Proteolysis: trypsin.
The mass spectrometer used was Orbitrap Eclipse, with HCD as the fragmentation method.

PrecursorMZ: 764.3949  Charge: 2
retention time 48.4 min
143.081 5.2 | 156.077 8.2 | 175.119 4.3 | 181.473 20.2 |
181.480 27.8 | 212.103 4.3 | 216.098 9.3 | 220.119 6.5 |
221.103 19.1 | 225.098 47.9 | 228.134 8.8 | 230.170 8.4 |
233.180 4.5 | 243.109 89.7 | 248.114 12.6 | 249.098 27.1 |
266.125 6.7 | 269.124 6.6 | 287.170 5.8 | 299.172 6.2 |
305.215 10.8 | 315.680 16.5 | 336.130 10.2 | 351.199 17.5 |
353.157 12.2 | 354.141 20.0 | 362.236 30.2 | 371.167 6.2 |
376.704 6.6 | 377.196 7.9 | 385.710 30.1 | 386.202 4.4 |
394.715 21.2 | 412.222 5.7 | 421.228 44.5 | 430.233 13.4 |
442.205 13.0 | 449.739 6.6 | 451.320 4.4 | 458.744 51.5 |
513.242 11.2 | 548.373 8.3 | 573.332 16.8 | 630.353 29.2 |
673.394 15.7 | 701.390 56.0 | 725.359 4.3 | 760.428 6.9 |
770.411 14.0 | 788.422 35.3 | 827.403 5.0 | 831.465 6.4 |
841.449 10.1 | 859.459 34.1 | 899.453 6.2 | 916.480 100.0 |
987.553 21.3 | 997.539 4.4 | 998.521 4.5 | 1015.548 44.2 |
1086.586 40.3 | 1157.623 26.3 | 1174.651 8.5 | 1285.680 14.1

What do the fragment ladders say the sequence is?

From precursor m/z 764.3949 and charge 2+, the neutral mass comes to 1526.775 Da.

y ions, from the C-terminus, starting at water plus a proton (19.018):
y2 243.109: +224.091 = tentatively H + S, order unknown
y3 371.167: +128.058 = Q
y4 442.205: +71.038 = A
y5 513.242: +71.037 = A
y ion 827.403: +314.161 = residues not identified by this step
Spacing between the final y ion and MH+: 700.38 = residues not identified by this step

b series, N-terminal residue first, counted from a proton (1.007):
b1 362.236: +361.229 = G with the terminal +304.21
b3 573.332: +211.096 = tentatively N + P, order unknown
b4 630.353: +57.021 = G
b5 701.390: +71.037 = A
b6 788.422: +87.032 = S
b7 859.459: +71.037 = A
b8 916.480: +57.021 = G
b9 1015.548: +99.068 = V
b10 1086.586: +71.038 = A
b11 1157.623: +71.037 = A
b12 1285.680: +128.057 = Q
Delta (MH+ - H2O - last b): 224.09 = tentatively H + S, order unknown

Result: [+304.2071]-G<211.096>GASAGVAAQ<224.091>, incomplete where a mass is shown.

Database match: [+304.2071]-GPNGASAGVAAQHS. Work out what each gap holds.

211.096 Da is PN, whose residues add up to 211.096.
224.091 Da is HS, whose residues add up to 224.091.
Whole peptide: calculated 1526.776 Da, measured 1526.775.

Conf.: almost certain
Interpreted peaks: 143.081 (int(AA)), 212.103 (int(PN)), 216.098 (int(GAS)), 225.098 (y2-H2O), 228.134 (int(AGV)), 243.109 (y2), 266.125 (int(QH)), 269.124 (int(PNG)), 299.172 (int(AGVA)), 305.215 (whole tag), 353.157 (y3-H2O), 354.141 (y3-NH3), 362.236 (b1), 371.167 (y3), 442.205 (y4), 513.242 (y5), 573.332 (b3), 630.353 (b4), 673.394 (a5), 701.390 (b5), 760.428 (a6), 770.411 (b6-H2O), 788.422 (b6), 827.403 (y9), 831.465 (a7), 841.449 (b7-H2O), 859.459 (b7), 899.453 (b8-NH3), 916.480 (b8), 987.553 (a9), 997.539 (b9-H2O), 998.521 (b9-NH3), 1015.548 (b9), 1086.586 (b10), 1157.623 (b11), 1285.680 (b12)